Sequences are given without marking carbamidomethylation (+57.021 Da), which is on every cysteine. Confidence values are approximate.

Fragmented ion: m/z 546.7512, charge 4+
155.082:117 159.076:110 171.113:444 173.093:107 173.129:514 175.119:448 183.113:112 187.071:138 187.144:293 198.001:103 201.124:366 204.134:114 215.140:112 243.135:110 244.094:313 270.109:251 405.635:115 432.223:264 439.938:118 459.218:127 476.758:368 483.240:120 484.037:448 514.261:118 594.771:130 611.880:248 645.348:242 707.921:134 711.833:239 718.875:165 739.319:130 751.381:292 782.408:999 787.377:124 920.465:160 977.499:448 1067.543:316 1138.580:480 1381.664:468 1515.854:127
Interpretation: AVGPDM[+15.9949]SENEADGIHAYVHR
Certainty: 90%
Elemental formula: C91H138N28O33S
Error: +2.5 ppm
Matched intensity: 43%
Organism: Flavobacterium johnsoniae
Fragment matches: 171.113 (b2); 175.119 (y1); 244.094 (internal ADG); 270.109 (internal GPD); 476.758 (y8²⁺); 645.348 (y5); 782.408 (y6); 1067.543 (y9); 1138.580 (y10); 1381.664 (y12)

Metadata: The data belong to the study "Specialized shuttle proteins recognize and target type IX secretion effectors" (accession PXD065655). Species: Flavobacterium johnsoniae. Conditions of this sample: strain: CJ1827 (streptomycin-resistant derivative of ATCC 17061); material: cell lysate; medium: Casitone Yeast Extract (CYE); extract: anti-GFP co-immunoprecipitation after DSSO cross-linking. Digested with trypsin. Instrument = Q Exactive Plus. These are deconvoluted peaks, so an ion of higher charge, the precursor included, can appear at its 1+ m/z.